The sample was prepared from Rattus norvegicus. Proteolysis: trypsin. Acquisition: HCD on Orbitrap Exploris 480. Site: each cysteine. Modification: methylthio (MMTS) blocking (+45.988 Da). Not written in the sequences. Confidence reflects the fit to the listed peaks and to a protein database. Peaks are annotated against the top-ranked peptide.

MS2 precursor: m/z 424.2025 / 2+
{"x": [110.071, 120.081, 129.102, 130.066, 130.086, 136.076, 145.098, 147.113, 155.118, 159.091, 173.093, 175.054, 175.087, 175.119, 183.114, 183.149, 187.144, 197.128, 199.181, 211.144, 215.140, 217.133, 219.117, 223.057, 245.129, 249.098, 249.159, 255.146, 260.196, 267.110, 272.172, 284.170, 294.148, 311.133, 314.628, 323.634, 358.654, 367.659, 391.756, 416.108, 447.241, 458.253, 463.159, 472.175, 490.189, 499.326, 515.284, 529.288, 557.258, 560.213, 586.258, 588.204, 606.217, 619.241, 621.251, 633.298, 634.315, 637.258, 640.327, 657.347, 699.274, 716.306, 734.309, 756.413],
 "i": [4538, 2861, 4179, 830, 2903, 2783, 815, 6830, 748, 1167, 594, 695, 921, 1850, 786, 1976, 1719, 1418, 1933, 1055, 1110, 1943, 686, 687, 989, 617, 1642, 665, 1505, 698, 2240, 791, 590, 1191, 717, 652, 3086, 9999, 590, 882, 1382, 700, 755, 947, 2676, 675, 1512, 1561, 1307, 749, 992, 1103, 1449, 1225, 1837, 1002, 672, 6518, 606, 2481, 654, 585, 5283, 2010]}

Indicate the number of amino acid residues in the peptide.
It has 7 residues.

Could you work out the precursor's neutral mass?
M = (m/z − 1.00728) × 2 = 846.390 Da.

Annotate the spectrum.
H immonium: 110.071
F immonium: 120.081
y1-H2O: 129.102
y1-NH3: 130.086
y1: 147.113
a2: 183.149
b2: 211.144
PF-CO internal: 217.133
PF internal: 245.129
y2: 284.170
y6 2+: 367.659
y4-H2O: 472.175
y4: 490.189
PFCGH internal: 588.204
y5: 637.258
y6: 734.309

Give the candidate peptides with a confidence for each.
LPFCGHK (fairly confident)
Probably mixed in: TCEHVQAWPR, charge 3, m/z 424.86; its peaks: y1 175.119, y2 272.172, y3 458.253, y4 529.288, y5 657.347, y6 756.413